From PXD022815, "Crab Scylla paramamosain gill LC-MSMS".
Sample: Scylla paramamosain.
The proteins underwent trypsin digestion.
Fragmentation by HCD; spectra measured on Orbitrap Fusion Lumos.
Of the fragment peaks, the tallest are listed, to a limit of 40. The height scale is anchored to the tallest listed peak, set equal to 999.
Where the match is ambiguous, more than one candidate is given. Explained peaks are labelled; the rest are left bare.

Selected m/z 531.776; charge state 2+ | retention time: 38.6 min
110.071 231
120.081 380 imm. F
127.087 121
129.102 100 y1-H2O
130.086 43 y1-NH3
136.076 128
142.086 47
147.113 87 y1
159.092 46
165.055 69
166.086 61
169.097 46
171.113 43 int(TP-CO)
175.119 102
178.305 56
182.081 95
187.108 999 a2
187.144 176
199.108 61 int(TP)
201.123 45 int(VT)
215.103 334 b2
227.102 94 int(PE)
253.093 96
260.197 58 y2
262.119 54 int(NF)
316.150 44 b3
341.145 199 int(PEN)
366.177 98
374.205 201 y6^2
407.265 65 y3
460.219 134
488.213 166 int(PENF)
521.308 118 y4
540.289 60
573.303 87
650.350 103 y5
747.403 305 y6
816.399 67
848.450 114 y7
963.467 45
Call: DVTPENFLK (confident)
Modified residues: none; Chemical formula: C48H75N11O16; Theoretical neutral mass: 1061.5393 Da; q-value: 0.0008; Protein: legumain (O3P69_015146, A0AAW0T2Z2); Position in protein: 110-118; Measured neutral mass: 1061.537 Da